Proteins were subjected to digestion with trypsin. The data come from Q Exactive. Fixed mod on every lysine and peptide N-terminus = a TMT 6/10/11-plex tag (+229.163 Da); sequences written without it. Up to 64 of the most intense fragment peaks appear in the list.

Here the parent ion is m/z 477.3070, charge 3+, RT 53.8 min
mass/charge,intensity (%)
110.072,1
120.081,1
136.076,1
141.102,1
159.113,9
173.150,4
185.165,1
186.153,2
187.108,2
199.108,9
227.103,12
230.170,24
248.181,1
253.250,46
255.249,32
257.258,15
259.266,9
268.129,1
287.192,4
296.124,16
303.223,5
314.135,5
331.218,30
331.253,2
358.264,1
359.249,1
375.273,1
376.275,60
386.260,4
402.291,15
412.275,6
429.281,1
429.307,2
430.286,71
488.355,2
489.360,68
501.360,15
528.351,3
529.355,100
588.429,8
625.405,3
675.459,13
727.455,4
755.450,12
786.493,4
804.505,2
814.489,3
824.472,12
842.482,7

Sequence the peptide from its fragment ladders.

A precursor at m/z 477.3070 with charge 3+ means a neutral mass of 1428.899 Da.

y series, C-terminal end first, starting from the mass of water plus a proton (19.018):
y1 376.275: +357.257 = K(+229.16)
y2 489.360: +113.085 = L/I
y3 588.429: +99.069 = V
y4 675.459: +87.030 = S
y5 804.505: +129.046 = E
Mass difference, last y ion to MH+: 625.40 = a stretch that the mass alone does not identify

b series | from N-terminus | start H+ (1.007):
b1 331.218: +330.211 = T with the terminal +229.16
b2 430.286: +99.068 = V
b3 529.355: +99.069 = V
b5 755.450: +226.095 = possibly E + P (order not shown)
b6 842.482: +87.032 = S
Beyond the last b ion, up to the whole peptide (MH+, less water): 569.41 = a stretch that the mass alone does not identify

Across the two ladders, b 529.355 to the complement of y 804.505: 97.05 = P

Calculated mass 1428.896 Da; matched peptide TVVPESVLK. The ladders do not distinguish L from I.

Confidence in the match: very strong
Fragment assignments:
376.275,y(1)
489.360,y(2)
588.429,y(3)
675.459,y(4)
804.505,y(5)
331.218,b(1)
430.286,b(2)
529.355,b(3)
755.450,b(5)
842.482,b(6)
358.264,y(1)-H2O
359.249,y(1)-NH3
786.493,y(5)-H2O
412.275,b(2)-H2O
824.472,b(6)-H2O
303.223,a(1)
402.291,a(2)
501.360,a(3)
727.455,a(5)
814.489,a(6)
159.113,internal SV-CO
187.108,internal SV
199.108,internal PE-CO
227.103,internal PE
296.124,internal PES-H2O
314.135,internal PES
230.170,intact tag